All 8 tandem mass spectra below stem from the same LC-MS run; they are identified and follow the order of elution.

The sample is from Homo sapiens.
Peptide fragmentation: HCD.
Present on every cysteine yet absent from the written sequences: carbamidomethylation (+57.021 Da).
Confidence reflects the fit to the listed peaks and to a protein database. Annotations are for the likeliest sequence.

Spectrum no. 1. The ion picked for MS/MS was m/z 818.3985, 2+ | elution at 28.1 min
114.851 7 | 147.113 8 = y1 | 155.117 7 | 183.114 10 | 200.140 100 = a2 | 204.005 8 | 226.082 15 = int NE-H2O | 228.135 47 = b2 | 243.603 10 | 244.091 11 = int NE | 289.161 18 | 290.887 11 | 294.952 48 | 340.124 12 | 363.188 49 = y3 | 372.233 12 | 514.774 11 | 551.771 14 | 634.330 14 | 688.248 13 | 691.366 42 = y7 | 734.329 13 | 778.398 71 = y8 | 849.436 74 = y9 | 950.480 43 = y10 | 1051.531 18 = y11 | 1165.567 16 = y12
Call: NINENTTASGTGLSEK
Probability: 99%
Precursor mass error: +4.7 ppm | Cleavages seen: 9 of 15

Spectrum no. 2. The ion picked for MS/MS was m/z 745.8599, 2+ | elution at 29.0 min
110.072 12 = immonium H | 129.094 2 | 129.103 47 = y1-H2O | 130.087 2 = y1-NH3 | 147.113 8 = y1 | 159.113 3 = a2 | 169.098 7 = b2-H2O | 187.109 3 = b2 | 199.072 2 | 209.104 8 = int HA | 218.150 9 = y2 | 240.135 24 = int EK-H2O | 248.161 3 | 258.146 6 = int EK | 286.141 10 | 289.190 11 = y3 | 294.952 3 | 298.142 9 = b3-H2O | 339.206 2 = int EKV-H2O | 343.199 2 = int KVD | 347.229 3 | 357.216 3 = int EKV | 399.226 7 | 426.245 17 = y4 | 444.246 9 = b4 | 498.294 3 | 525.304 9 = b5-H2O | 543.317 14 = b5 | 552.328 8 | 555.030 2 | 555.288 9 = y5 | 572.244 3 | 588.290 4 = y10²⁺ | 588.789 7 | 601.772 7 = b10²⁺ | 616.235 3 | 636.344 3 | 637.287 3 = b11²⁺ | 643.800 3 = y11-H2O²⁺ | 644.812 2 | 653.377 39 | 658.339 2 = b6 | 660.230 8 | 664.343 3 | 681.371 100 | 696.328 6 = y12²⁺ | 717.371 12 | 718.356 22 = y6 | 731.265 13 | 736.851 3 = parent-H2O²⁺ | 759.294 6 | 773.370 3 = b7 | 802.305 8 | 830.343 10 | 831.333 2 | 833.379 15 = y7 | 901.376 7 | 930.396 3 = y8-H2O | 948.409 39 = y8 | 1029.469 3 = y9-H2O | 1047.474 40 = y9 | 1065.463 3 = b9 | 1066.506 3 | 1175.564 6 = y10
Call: VSEKVDDYEHAAK
Probability: 99%
Precursor mass error: +0.2 ppm | Cleavages seen: 12 of 12

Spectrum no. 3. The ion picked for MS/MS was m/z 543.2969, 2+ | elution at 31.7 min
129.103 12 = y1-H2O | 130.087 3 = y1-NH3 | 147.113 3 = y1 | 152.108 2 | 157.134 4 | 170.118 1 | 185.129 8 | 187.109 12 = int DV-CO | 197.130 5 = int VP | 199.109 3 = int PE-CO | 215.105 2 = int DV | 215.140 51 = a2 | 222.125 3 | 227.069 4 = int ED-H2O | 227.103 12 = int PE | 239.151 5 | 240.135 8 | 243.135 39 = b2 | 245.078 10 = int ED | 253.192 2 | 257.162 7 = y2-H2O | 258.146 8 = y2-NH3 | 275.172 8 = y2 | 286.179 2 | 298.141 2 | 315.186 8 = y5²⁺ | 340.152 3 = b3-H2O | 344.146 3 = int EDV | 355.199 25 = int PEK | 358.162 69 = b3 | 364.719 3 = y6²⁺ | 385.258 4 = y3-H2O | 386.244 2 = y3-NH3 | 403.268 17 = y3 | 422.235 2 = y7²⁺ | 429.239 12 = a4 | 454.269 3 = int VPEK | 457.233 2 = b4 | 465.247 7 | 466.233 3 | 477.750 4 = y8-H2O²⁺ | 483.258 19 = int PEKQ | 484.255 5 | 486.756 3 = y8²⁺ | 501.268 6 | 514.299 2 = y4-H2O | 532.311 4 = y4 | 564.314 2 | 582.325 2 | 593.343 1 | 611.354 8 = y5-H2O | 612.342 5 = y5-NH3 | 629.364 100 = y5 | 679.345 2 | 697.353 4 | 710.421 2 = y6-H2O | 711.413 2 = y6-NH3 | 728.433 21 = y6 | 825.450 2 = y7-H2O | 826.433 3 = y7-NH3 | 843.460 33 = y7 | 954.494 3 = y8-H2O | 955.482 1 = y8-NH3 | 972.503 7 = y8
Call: LEDVPEKQK
Probability: 99%
Precursor mass error: +2.6 ppm | Cleavages seen: 8 of 8

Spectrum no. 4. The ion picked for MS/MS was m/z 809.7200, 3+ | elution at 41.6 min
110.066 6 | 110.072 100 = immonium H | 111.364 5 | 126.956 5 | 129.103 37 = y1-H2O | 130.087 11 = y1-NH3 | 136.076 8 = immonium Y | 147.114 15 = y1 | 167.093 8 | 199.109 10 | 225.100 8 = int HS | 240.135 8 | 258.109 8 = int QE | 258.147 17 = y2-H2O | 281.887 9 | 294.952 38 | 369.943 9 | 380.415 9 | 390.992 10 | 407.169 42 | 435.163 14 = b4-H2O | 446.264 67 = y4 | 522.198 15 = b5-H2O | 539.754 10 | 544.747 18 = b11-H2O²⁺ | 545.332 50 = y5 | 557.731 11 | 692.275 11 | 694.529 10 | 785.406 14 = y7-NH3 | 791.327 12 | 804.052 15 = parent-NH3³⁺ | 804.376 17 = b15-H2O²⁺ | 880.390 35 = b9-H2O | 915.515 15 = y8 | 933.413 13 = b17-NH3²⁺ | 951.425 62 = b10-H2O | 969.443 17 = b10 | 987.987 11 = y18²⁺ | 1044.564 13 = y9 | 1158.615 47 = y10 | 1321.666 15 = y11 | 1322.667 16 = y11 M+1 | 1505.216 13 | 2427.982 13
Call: EEGHSSTVAAHYNELQEVGLEK
Probability: 90%
Precursor mass error: +1.3 ppm | Cleavages seen: 9 of 21

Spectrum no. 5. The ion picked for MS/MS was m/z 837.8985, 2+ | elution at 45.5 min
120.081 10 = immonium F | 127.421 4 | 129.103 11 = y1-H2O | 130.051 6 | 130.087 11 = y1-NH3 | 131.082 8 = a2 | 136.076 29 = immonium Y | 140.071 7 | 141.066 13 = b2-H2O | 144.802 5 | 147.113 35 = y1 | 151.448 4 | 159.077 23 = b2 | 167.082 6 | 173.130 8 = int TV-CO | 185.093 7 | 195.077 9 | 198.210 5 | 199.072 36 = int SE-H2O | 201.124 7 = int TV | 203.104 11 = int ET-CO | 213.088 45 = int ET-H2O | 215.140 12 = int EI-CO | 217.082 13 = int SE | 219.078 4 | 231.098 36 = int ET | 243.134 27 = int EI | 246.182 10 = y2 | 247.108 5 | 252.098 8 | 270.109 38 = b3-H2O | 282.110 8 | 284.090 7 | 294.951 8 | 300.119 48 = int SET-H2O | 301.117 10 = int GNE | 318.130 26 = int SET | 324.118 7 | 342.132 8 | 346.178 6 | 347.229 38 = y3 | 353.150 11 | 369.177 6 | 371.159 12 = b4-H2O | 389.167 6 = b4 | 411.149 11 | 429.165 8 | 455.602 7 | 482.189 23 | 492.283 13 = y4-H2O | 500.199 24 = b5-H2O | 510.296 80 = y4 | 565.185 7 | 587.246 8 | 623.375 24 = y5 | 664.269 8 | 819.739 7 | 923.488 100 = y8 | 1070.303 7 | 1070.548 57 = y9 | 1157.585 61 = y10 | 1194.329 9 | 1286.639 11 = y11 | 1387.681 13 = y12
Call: ASETESFGNEIYTVK
Probability: 99%
Precursor mass error: +2.4 ppm | Cleavages seen: 11 of 14

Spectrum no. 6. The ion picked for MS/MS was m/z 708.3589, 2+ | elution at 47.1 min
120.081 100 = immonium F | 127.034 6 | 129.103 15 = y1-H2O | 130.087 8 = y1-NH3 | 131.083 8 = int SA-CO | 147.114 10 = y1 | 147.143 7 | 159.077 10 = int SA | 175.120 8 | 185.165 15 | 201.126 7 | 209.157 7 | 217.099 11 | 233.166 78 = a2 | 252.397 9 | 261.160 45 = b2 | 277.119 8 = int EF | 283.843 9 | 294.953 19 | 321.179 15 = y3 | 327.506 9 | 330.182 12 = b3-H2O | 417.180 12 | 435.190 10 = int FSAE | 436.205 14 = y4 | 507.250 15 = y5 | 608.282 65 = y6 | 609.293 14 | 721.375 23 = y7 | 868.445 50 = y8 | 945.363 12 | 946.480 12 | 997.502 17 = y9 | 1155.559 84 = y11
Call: IFSAEFITADSSK
Probability: 99%
Precursor mass error: +3.7 ppm | Cleavages seen: 9 of 12

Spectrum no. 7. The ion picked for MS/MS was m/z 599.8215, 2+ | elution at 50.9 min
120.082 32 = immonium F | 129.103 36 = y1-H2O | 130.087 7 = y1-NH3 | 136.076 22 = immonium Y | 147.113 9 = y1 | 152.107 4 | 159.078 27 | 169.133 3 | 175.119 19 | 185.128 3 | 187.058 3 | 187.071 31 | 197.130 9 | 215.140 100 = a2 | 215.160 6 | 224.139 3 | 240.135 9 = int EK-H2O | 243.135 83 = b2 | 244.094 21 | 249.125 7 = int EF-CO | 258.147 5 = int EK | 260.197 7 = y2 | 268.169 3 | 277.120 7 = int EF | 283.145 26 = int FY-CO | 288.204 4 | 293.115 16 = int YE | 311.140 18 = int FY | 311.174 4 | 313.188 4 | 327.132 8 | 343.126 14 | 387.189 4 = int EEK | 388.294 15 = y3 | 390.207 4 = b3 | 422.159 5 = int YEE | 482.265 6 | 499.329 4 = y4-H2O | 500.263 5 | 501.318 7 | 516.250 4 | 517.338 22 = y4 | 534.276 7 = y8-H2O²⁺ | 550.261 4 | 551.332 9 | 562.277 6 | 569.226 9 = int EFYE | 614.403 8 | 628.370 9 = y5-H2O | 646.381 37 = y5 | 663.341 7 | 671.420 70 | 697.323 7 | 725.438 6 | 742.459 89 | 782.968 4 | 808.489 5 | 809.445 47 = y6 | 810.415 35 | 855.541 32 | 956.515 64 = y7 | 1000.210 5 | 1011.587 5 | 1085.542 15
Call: LEFYEEKIK
Probability: 99%
Precursor mass error: +0.3 ppm | Cleavages seen: 7 of 8

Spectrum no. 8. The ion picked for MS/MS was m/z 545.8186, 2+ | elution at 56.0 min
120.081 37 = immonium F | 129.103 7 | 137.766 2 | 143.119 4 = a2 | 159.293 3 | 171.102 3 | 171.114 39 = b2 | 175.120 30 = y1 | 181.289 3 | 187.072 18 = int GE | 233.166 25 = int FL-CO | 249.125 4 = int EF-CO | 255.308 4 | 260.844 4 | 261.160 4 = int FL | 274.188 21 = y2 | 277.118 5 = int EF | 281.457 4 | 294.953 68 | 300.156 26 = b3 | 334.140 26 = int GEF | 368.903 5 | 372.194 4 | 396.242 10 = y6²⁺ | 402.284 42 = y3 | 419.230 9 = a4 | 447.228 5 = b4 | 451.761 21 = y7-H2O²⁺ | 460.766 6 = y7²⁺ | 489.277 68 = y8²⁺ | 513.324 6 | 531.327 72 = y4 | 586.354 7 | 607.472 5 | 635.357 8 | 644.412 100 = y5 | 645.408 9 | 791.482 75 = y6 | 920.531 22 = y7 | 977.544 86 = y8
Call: IGEFLEKVR
Probability: 99%
Precursor mass error: +4.0 ppm | Cleavages seen: 8 of 8